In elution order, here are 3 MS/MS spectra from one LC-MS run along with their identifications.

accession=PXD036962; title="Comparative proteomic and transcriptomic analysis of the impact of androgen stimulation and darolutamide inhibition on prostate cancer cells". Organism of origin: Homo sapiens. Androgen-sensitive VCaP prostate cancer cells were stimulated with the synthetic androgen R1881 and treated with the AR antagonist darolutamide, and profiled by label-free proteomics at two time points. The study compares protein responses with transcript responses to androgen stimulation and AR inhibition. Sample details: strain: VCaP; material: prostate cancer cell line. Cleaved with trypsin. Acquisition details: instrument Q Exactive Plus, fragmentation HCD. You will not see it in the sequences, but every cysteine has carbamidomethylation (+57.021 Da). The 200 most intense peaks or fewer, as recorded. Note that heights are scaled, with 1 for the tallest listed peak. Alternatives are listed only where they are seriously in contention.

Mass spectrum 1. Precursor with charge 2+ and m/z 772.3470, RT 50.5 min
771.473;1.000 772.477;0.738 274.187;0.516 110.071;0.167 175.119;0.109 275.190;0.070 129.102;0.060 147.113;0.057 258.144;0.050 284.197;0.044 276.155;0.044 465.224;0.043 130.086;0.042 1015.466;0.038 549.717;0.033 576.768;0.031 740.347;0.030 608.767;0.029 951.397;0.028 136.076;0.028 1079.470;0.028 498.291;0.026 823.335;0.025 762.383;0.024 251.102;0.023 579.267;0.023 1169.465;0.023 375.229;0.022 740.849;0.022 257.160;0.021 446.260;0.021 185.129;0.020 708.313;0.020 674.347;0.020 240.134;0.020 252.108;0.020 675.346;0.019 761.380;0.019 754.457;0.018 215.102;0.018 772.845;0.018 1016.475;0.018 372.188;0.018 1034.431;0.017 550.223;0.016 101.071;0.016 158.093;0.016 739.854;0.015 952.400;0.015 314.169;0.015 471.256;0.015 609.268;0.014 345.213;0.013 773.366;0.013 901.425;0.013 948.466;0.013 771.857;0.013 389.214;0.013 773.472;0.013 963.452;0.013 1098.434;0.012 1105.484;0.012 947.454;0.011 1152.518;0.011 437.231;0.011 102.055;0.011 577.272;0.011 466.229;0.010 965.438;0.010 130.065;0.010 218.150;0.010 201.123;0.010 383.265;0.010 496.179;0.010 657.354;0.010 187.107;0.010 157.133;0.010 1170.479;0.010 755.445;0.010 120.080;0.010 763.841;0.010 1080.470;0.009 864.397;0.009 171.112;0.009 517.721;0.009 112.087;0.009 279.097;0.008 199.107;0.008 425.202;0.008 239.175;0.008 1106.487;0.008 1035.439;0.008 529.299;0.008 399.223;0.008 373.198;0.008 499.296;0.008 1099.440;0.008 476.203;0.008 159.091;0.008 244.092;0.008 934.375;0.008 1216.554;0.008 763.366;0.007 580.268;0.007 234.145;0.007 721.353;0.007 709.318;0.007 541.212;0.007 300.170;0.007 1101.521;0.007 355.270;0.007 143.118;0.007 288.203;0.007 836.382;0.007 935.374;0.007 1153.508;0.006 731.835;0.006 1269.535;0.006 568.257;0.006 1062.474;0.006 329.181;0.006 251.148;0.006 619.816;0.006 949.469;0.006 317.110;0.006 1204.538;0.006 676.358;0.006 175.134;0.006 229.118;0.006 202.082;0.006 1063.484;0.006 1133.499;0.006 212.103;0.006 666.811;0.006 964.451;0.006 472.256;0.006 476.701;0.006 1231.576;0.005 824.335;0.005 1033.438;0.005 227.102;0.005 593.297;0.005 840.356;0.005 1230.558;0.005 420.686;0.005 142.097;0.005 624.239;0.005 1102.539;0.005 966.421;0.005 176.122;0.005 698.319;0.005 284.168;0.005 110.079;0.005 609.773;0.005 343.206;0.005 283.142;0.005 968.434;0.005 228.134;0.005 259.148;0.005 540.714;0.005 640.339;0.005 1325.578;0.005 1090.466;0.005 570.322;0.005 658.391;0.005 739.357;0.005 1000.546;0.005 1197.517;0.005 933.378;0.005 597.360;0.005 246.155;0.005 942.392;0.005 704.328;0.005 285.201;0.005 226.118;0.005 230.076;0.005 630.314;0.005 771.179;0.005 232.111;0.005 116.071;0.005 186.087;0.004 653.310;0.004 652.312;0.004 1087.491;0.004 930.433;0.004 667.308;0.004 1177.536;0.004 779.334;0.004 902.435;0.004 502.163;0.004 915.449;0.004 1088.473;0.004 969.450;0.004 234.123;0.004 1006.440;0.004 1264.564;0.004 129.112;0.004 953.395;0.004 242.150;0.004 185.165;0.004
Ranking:
1. [+27.9949]-WLHNEDQM[+15.9949]AVEK: 0.90
Ions assigned: {"147.113": "y1+", "276.155": "y2+", "375.229": "y3+", "446.260": "y4+", "593.297": "y5+", "721.353": "y6+", "836.382": "y7+", "1079.470": "y9+", "608.767": "y10++", "465.224": "b3+", "579.267": "b4+", "708.313": "b5+", "823.335": "b6+", "951.397": "b7+", "476.203": "b7++", "1098.434": "b8+", "549.717": "b8++", "1169.465": "b9+", "129.102": "y1-H2O+", "130.086": "y1-NH3+", "258.144": "y2-H2O+", "529.299": "y5-CH4SO+", "657.354": "y6-CH4SO+", "704.328": "y6-NH3+", "901.425": "y8-CH4SO+", "1015.466": "y9-CH4SO+", "576.768": "y10-CH4SO++", "933.378": "b7-H2O+", "934.375": "b7-NH3+", "1034.431": "b8-CH4SO+", "540.714": "b8-H2O++", "541.212": "b8-NH3++", "1204.538": "b10-CH4SO+", "300.170": "a2+", "437.231": "a3+", "740.347": "p-CH4SO++", "763.841": "p-NH3++", "496.179": "internal HNED", "101.071": "immonium Q", "102.055": "immonium E", "110.071": "immonium H", "159.091": "immonium W", "259.148": "y2-H2O+ isotope", "466.229": "b3+ isotope", "476.701": "b7++ isotope", "550.223": "b8++ isotope", "577.272": "y10-CH4SO++ isotope", "580.268": "b4+ isotope", "609.268": "y10++ isotope", "609.773": "y10++ 2nd isotope", "709.318": "b5+ isotope", "740.849": "p-CH4SO++ isotope", "824.335": "b6+ isotope", "902.435": "y8-CH4SO+ isotope", "935.374": "b7-NH3+ isotope", "952.400": "b7+ isotope", "953.395": "b7+ 2nd isotope", "1016.475": "y9-CH4SO+ isotope", "1035.439": "b8-CH4SO+ isotope", "1080.470": "y9+ isotope", "1099.440": "b8+ isotope"}

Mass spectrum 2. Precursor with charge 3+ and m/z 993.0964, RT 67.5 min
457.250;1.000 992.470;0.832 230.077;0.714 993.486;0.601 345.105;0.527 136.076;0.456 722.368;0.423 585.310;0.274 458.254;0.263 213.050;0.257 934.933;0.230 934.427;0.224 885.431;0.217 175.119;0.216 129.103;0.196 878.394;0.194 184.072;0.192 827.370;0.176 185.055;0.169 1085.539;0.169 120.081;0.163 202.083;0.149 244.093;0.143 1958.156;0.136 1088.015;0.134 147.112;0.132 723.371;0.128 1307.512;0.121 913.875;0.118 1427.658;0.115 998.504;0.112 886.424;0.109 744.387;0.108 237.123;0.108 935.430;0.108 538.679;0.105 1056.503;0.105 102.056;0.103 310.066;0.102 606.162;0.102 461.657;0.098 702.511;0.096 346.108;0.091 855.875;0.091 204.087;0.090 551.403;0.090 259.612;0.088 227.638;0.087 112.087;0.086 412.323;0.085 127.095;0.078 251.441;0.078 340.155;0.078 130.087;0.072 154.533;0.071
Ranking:
1. NDDYDNEEILTYEEM[+15.9949]SLYHQPANR as its M+2 isotope: 0.90
Ions assigned: {"175.119": "y1+", "457.250": "y4+", "585.310": "y5+", "722.368": "y6+", "885.431": "y7+", "998.504": "y8+", "1085.539": "y9+", "827.370": "y13++", "934.427": "y15++", "230.077": "b2+", "345.105": "b3+", "213.050": "b2-NH3+", "606.162": "b5-NH3+", "202.083": "a2+", "244.093": "internal NE", "102.056": "immonium E", "112.087": "immonium R-NH3", "136.076": "immonium Y", "346.108": "b3+ isotope", "458.254": "y4+ isotope", "723.371": "y6+ isotope", "934.933": "y15++ isotope", "935.430": "y15++ 2nd isotope"}

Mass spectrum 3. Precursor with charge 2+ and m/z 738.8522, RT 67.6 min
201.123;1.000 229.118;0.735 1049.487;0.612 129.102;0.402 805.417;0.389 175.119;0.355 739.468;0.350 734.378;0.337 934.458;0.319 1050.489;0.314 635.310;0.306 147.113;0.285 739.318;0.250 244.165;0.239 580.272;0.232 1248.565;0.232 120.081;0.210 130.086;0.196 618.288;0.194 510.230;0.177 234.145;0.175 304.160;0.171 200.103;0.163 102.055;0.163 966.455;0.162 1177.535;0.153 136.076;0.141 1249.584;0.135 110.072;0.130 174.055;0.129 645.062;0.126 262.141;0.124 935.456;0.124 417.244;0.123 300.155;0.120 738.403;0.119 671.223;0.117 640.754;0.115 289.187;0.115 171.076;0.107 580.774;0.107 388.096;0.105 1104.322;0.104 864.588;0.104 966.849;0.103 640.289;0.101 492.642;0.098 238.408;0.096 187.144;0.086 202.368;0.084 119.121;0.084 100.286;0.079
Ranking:
1. DLAQDEAVW[+31.9898]LER: 0.90
Ions assigned: {"175.119": "y1+", "304.160": "y2+", "417.244": "y3+", "635.310": "y4+", "734.378": "y5+", "805.417": "y6+", "934.458": "y7+", "1049.487": "y8+", "1177.535": "y9+", "1248.565": "y10+", "229.118": "b2+", "300.155": "b3+", "618.288": "y4-NH3+", "580.272": "y9-H2O++", "201.123": "a2+", "200.103": "internal AQ", "102.055": "immonium E", "580.774": "y9-H2O++ isotope", "935.456": "y7+ isotope", "1050.489": "y8+ isotope"}